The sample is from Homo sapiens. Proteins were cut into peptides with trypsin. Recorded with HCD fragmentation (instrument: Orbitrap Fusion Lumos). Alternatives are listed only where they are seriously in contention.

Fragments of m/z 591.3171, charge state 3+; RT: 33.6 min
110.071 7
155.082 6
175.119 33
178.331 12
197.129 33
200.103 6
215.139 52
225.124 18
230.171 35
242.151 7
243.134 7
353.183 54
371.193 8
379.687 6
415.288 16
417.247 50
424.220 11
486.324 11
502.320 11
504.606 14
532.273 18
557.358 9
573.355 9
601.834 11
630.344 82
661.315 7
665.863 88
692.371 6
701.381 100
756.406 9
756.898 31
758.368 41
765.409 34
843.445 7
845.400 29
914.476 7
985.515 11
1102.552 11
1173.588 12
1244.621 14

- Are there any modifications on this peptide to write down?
  Yes (a TMT 6/10/11-plex tag on K7).

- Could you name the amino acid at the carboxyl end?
  It is arginine (R).

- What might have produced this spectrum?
  ELQAAGK(tmt)SPEDLER
Match confidence: 99%

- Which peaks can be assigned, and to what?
  175.12: y1, 200.10: int QA, 215.14: a2, 225.12: b2-H2O, 230.17: intact tag, 242.15: int LQ, 243.13: b2, 353.18: b3-H2O, 371.19: b3, 379.69: y6(2+), 415.29: int GK(tmt), 417.25: y3, 424.22: b4-H2O, 486.32: int AGK(tmt), 502.32: int GK(tmt)S, 532.27: y4, 557.36: int AAGK(tmt), 573.36: int AGK(tmt)S, 601.83: y8(2+), 630.34: y9(2+), 661.32: y5, 665.86: y10(2+), 692.37: y11-H2O(2+), 701.38: y11(2+), 756.41: y12-H2O(2+), 756.90: y12-NH3(2+), 758.37: y6, 765.41: y12(2+), 845.40: y7

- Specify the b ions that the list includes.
  b2 and b3.

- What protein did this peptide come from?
  Glucose-6-phosphate isomerase (GPI, P06744), residues 448 to 461.

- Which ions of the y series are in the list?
  y1, y3, y4, y5, y6, y7, y8, y9, y10, y11 and y12.